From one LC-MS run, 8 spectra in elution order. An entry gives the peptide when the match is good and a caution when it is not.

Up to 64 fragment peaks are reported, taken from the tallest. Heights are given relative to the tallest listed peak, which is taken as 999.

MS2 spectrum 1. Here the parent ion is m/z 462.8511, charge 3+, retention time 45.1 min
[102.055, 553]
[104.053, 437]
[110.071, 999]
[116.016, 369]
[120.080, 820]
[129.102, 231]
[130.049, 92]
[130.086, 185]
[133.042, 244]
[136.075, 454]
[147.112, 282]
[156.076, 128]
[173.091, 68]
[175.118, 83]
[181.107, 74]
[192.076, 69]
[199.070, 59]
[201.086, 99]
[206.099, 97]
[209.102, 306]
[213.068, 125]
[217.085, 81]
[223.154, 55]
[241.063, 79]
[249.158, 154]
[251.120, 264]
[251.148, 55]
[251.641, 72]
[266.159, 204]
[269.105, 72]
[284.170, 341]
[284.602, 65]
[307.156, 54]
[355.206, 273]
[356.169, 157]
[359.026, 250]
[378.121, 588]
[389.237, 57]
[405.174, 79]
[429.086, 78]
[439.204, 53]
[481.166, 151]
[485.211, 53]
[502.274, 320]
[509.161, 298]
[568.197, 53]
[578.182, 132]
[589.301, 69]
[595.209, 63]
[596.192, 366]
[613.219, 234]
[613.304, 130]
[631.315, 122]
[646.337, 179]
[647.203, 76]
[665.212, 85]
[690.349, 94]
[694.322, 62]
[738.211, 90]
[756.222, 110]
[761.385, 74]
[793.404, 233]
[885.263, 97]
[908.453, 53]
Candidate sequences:
1. C[+39.9949]PHMSC[+57.0215]EFAHK: 75%
Assignments: y1 (147.112), y2 (284.170), y3 (355.206), y4 (502.274), y4++ (251.641), y5 (631.315), b2 (241.063), b3 (378.121), b4 (509.161), b5 (596.192), b6 (756.222), b7 (885.263), y1-H2O (129.102), y1-NH3 (130.086), y2-H2O (266.159), y5-H2O (613.304), y5-H2O++ (307.156), b5-H2O (578.182), b6-H2O (738.211), a1 (116.016), a2 (213.068), a4 (481.166), a5 (568.197), int AH-CO (181.107), int AH (209.102), int HM (269.105), int FAH (356.169), int EFAH (485.211), int PHMSC[+57.0215] (613.219), Imm-E (102.055), Imm-M (104.053), Imm-H (110.071), Imm-F (120.080), Imm-C(cam) (133.042)

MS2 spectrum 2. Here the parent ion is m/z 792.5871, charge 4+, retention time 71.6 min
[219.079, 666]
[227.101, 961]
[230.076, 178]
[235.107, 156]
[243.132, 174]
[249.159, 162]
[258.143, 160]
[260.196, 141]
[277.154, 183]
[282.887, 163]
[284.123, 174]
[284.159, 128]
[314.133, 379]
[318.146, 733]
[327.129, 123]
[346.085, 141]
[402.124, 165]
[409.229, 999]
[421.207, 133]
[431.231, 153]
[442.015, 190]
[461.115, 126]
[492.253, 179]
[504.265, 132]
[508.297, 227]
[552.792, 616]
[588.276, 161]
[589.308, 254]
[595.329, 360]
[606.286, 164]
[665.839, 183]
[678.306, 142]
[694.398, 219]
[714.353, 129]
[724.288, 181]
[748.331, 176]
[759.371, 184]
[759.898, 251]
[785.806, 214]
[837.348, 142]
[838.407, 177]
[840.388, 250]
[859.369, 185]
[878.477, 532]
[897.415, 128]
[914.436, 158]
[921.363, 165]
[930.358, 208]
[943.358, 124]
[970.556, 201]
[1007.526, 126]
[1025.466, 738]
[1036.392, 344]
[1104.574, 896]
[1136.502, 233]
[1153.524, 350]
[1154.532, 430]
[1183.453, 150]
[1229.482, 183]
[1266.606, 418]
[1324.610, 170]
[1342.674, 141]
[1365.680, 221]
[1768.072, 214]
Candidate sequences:
1. ANNPDHSTYNDFDDDDPEPESPVSVPHR picked at isotope +1: 90%
Mods: none | Formula: C133H188N38O53
Assignments: y3 (409.229), y4 (508.297), y5 (595.329), y6 (694.398), y8 (878.477), y9 (1007.526), y9++ (504.265), y10 (1104.574), y10++ (552.792), y12++ (665.839), b8 (837.348), b11 (1229.482), y8-NH3++ (431.231), y13-H2O++ (714.353), int SPV (284.159), int PES (314.133), int NPD (327.129), int DDD (346.085), int DDDD (461.115)

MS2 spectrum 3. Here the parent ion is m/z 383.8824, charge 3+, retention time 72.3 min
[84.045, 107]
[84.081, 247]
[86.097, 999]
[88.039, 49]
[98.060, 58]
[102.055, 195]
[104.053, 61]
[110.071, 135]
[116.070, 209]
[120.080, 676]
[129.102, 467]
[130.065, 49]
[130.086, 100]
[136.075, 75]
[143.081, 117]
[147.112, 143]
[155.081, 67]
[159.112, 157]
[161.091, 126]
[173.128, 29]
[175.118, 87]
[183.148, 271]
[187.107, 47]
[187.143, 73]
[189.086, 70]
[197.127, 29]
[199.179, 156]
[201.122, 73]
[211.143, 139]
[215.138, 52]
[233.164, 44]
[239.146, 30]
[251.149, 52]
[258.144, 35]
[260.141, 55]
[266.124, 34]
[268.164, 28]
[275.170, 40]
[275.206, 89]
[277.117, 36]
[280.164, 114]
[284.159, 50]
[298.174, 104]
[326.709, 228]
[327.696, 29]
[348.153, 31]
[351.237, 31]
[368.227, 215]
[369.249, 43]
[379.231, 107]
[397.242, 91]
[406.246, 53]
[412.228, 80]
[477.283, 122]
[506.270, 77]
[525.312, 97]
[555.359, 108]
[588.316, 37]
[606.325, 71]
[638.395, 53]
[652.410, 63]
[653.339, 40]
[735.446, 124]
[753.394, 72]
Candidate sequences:
1. PLSVFEAMKK: 99%
Mods: none | Formula: C53H88N12O14S
Assignments: y1 (147.112), y2 (275.206), y3 (406.246), y4 (477.283), y4++ (239.146), y5 (606.325), y6 (753.394), b2 (211.143), b3 (298.174), b4 (397.242), y1-H2O (129.102), y1-NH3 (130.086), y5-H2O (588.316), b3-H2O (280.164), b4-H2O (379.231), a2 (183.148), a4 (369.249), int SV-CO (159.112), int LS-CO (173.128), int SV (187.107), int LS (201.122), int MK (260.141), int FE (277.117), int FEA (348.153), Imm-E-H2O (84.045), Imm-K-NH3 (84.081), Imm-L/I (86.097), Imm-E (102.055), Imm-M (104.053), Imm-F (120.080)

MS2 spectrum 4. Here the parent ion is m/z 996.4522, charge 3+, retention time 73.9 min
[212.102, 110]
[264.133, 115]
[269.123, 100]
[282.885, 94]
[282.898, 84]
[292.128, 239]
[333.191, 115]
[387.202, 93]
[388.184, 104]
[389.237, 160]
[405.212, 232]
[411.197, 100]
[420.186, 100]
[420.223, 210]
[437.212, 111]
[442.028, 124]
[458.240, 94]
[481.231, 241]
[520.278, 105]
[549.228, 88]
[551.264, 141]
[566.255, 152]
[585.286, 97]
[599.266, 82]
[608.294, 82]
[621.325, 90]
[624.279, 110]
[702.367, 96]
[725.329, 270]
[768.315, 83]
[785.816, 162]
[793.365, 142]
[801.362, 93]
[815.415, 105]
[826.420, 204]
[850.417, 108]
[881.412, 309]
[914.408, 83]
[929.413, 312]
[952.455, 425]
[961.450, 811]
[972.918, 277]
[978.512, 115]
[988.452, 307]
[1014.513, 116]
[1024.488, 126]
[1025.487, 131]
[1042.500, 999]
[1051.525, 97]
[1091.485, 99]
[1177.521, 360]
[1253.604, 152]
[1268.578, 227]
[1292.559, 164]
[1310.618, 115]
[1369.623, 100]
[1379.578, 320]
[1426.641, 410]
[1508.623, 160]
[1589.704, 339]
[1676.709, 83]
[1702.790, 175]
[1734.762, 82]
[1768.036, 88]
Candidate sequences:
1. KPETETDQLPNGPAESDSEPANQMSWK picked at isotope +1: 99%
Mods: none | Formula: C125H192N34O49S
Assignments: y2 (333.191), y3 (420.223), y4 (551.264), y6 (793.365), y8 (961.450), y8++ (481.231), y10 (1177.521), y11 (1292.559), y12 (1379.578), y13 (1508.623), y15 (1676.709), y18++ (972.918), b5 (585.286), b7 (801.362), b8 (929.413), b9 (1042.500), b11 (1253.604), b12 (1310.618), y6-H2O++ (388.184), b9-H2O (1024.488), b9-NH3 (1025.487), a9 (1014.513), int PN (212.102), int PNG (269.123), int PANQ (411.197), int PNGPA (437.212), int PNGPAE (566.255)

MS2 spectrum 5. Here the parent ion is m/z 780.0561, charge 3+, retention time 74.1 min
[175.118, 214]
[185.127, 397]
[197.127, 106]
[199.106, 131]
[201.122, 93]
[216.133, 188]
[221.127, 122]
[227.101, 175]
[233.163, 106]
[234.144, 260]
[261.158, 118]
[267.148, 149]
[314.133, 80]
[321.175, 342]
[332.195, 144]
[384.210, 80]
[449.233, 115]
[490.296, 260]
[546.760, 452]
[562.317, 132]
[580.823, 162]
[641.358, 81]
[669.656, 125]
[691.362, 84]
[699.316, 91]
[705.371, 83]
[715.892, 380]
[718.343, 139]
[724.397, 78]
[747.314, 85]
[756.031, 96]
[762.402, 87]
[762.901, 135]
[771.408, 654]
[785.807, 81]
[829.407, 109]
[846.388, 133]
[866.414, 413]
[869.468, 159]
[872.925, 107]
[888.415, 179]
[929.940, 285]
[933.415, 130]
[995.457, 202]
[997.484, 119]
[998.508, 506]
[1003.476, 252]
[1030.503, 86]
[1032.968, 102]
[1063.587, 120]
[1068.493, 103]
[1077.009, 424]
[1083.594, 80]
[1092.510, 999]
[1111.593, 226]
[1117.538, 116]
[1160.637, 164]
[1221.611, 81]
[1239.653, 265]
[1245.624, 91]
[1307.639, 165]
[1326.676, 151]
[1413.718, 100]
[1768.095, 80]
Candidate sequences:
1. AIFFNSHNVSKPESSSDLTTR picked at isotope +1: 99%
Mods: none | Formula: C101H157N29O35
Assignments: y1 (175.118), y4 (490.296), y8 (866.414), y9 (995.457), y10 (1092.510), y10++ (546.760), y12 (1307.639), y15++ (829.407), y16++ (872.925), y17++ (929.940), y18++ (1003.476), y19++ (1077.009), y19+++ (718.343), b2 (185.127), b3 (332.195), b9 (1030.503), b10 (1117.538), b11 (1245.624), y19-NH3++ (1068.493), int PE-CO (199.106), int SK (216.133), int PE (227.101), int IF-CO (233.163), int IF (261.158), int PES (314.133)

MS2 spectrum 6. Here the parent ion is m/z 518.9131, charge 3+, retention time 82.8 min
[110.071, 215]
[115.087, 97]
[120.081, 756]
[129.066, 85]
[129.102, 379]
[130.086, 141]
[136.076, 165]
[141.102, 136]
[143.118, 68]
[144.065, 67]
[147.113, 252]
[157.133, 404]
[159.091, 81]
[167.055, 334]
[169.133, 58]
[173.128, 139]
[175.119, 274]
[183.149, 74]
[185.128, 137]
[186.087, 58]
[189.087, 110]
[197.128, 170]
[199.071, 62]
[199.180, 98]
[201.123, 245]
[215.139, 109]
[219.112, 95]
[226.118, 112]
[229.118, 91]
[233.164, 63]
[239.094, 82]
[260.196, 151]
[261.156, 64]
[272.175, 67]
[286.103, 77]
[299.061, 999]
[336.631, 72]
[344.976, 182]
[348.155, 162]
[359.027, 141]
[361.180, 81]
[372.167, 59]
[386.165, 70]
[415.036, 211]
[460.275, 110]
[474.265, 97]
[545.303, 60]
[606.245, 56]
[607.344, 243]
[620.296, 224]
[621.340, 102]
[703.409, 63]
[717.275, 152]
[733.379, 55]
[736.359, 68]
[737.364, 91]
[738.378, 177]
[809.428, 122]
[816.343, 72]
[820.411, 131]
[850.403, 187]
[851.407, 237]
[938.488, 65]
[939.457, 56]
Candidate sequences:
1. FSHC[+57.0215]GQVMFAEIK picked at isotope +1: 99%
Mods: carbamidomethylation on C4 | Formula: C69H104N18O19S2
Assignments: y1 (147.113), y2 (260.196), y4 (460.275), y5 (607.344), y6 (738.378), b3 (372.167), b6 (717.275), b7 (816.343), y1-H2O (129.102), y1-NH3 (130.086), y6-NH3++ (361.180), int FAE (348.155), Imm-H (110.071), Imm-F (120.081)

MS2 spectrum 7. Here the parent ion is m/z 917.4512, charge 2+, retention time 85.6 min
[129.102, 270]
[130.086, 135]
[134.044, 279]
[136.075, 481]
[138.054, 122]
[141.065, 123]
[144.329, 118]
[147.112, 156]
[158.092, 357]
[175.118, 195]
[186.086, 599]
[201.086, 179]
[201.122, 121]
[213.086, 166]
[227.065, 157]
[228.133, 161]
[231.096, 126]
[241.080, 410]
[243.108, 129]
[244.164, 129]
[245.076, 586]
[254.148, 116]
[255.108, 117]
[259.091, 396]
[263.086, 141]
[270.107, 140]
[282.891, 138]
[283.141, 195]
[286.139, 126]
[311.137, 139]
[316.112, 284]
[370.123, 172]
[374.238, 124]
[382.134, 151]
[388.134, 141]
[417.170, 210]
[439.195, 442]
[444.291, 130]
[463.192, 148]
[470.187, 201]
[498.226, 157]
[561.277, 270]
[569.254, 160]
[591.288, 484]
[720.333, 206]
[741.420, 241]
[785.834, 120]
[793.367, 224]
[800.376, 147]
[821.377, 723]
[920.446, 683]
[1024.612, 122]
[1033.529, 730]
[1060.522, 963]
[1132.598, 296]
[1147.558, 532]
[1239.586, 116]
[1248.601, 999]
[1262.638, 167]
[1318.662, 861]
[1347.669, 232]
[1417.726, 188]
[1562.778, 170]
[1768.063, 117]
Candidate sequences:
1. NASGSVGEVIVTEGC[+57.0215]NLK: 99%
Mods: carbamidomethylation on C15 | Formula: C75H128N22O29S
Assignments: y1 (147.112), y3 (374.238), y5 (591.288), y6 (720.333), y7 (821.377), y8 (920.446), y9 (1033.529), y10 (1132.598), y12 (1318.662), y13 (1417.726), b2 (186.086), b5 (417.170), y1-H2O (129.102), y1-NH3 (130.086), b3-H2O (255.108), b6-H2O (498.226), a2 (158.092), int VGE (286.139)

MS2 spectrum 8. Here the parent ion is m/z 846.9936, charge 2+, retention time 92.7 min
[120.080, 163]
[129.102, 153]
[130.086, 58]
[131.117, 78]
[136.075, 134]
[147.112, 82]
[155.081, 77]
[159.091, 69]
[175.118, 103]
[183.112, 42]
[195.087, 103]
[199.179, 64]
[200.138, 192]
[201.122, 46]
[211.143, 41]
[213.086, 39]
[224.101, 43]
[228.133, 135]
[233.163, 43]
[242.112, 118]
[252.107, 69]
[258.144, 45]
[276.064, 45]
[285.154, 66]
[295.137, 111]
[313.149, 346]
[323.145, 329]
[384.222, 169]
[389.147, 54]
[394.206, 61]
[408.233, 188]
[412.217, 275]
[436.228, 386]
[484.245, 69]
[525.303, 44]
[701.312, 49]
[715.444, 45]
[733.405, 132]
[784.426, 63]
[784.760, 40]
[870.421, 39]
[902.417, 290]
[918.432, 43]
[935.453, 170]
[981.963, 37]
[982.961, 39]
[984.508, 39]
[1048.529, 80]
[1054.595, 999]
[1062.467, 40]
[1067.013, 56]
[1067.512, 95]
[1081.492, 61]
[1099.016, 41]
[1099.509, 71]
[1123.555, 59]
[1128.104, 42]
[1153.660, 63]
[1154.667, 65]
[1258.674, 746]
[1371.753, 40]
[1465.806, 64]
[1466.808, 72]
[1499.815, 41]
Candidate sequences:
1. LLPGSAVPNQGTGIVIR picked at isotope +1: 65%
Assignments: y1 (175.118), y7 (715.444), y10 (1054.595), y11 (1153.660), y15 (1465.806), y15++ (733.405), a2 (199.179), y11 isotope (1154.667), y15 isotope (1466.808)

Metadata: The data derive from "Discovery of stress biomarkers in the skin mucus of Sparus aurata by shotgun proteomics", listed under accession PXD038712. Organism(s): Sparus aurata. Experimental condition: material: skin mucus; treatment: hypoxia. Protease for the digest: trypsin. The instrument used was Q Exactive.